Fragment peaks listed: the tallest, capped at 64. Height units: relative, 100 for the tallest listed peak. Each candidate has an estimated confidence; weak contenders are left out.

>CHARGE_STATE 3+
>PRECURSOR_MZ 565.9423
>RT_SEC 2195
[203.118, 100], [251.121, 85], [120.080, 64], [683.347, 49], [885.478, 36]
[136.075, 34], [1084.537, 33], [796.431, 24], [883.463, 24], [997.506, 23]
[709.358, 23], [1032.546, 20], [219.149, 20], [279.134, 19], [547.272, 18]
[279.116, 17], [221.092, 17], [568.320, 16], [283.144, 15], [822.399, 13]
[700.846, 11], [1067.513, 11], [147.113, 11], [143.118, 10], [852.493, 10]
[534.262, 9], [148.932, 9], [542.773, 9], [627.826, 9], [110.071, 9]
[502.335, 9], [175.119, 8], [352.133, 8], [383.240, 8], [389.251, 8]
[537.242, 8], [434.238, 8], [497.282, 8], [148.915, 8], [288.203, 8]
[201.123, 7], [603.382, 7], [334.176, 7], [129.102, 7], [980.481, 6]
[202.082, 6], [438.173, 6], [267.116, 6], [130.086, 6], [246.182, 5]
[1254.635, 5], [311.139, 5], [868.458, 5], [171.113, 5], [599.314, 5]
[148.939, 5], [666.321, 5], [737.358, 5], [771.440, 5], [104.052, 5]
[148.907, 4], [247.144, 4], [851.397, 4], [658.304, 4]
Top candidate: FMYGLSNSLDANHVK [confident, 99%]
PTMs: none; Monoisotopic mass: 1694.8086 Da; Precursor error: -2.1 ppm; Intensity explained: 61%; Neutral mass: 1694.805 Da; Order not shown by the fragments: F1-M2
Annotation: 104.052 (M immonium), 110.071 (H immonium), 120.080 (F immonium), 129.102 (y1-H2O), 130.086 (y1-NH3), 136.075 (Y immonium), 143.118 (internal GL-CO), 147.113 (y1), 171.113 (internal GL), 201.123 (internal LS), 202.082 (internal SN), 221.092 (internal YG), 246.182 (y2), 251.121 (a2), 279.116 (b2), 334.176 (internal YGL), 352.133 (internal MYG), 383.240 (y3), 438.173 (internal DANH), 497.282 (y4), 534.262 (y10-NH3^2+), 542.773 (y10^2+), 568.320 (y5), 599.314 (y11^2+), 627.826 (y12^2+), 666.321 (y6-NH3), 683.347 (y6), 700.846 (y13-NH3^2+), 709.358 (y13^2+), 796.431 (y7), 883.463 (y8), 980.481 (y9-NH3), 997.506 (y9), 1067.513 (y10-NH3), 1084.537 (y10), 1254.635 (y12)

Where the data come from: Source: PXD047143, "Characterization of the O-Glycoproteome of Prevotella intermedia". Organism: Prevotella intermedia ATCC 25611 = DSM 20706. Cells lysed and fractionated; SDS-PAGE into 12 gel segments, in-gel trypsin digestion; Dionex UHPLC with Orbitrap Fusion Lumos, FAIMS, HCD/CID/ETD/EThcD. Sample details: strain: ATCC 25611. Cleavage enzyme: trypsin. The instrument used was Orbitrap Fusion Lumos.